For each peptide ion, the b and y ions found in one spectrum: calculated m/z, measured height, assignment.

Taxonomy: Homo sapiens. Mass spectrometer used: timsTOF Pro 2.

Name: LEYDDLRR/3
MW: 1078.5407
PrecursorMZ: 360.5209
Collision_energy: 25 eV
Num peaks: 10
222.656 38 y3++
280.169 35 y4++
337.683 38 y5++
419.214 100 y6++
444.304 7 y3
483.736 81 y7++
521.224 36 b4
559.331 37 y4
674.358 28 y5
837.421 33 y6

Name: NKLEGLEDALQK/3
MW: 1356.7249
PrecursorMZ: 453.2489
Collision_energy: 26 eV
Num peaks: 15
275.171 38 y2
356.229 27 b3
388.255 32 y3
459.293 55 y4
485.272 34 b4
542.288 88 b10++
542.293 58 b5
574.320 52 y5
655.377 100 b6
703.362 93 y6
784.420 28 b7
816.446 6 y7
899.447 43 b8
970.484 35 b9
1002.510 30 y9

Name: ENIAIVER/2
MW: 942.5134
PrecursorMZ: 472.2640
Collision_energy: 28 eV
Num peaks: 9
244.093 17 b2
304.162 14 y2
357.177 18 b3
403.230 23 y3
428.214 19 b4
516.314 89 y4
587.351 100 y5
700.435 44 y6
814.478 19 y7

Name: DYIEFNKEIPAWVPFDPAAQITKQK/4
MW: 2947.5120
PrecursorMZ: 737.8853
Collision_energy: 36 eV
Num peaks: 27
392.182 31 b3
492.795 82 y9++
504.314 69 y4
521.224 52 b4
550.309 41 y10++
617.398 64 y5
660.827 62 b11++
672.370 100 y12++
721.904 48 y13++
745.457 62 y6
782.336 57 b6
803.401 69 b13++
816.494 82 y7
850.462 75 y15++
887.531 20 y8
898.988 19 y16++
910.430 55 b7
955.530 28 y17++
984.584 69 y9
1039.473 40 b8
1099.611 60 y10
1152.557 21 b9
1214.655 33 y21++
1246.679 49 y11
1320.647 61 b11
1343.732 18 y12
1442.800 29 y13